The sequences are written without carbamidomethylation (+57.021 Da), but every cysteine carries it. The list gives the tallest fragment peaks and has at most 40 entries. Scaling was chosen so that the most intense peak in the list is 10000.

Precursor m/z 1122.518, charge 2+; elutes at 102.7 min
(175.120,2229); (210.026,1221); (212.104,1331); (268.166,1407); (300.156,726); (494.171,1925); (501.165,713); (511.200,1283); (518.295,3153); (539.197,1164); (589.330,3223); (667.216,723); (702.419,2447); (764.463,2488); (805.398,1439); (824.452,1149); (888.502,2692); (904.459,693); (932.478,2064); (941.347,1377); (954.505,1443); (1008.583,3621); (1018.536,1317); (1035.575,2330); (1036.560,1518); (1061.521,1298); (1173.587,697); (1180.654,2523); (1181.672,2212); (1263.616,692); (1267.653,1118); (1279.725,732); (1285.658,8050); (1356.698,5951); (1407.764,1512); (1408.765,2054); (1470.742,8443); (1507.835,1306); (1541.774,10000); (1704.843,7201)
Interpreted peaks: 175.12 (y1); 518.30 (y4); 589.33 (y5); 702.42 (y6); 888.50 (y7); 1035.58 (y8); 1285.66 (y10); 1356.70 (y11); 1470.74 (y12); 1541.77 (y13); 1704.84 (y14); 539.20 (b4); 1018.54 (y8-NH3); 1267.65 (y10-H2O); 941.35 (b8-NH3); 511.20 (a4)
Interpretation: TCNYYANAYSFWLATIER isolated at M+1
Assignment confidence: 90%
Formula: C103H143N25O30S
Matched intensity: 64%
Bonds covered: 11 of 17
Protein: Collagen alpha-1(IV) chain (COL4A1, P02462)
Taxon: Homo sapiens
Order not fixed by the main ion series: T1-Y4, Y9-S10, T15-E17

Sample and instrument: This sample is of Homo sapiens origin. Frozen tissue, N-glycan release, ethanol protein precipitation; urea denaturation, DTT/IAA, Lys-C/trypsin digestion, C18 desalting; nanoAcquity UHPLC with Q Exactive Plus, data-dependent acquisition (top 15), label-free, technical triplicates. Sample conditions: material: lung tissue; clinical group: adjacent non-malignant lung tissue; method: nanoLC-MS/MS, Q Exactive Plus, data-dependent, label-free. For these spectra the fragmentation method was HCD.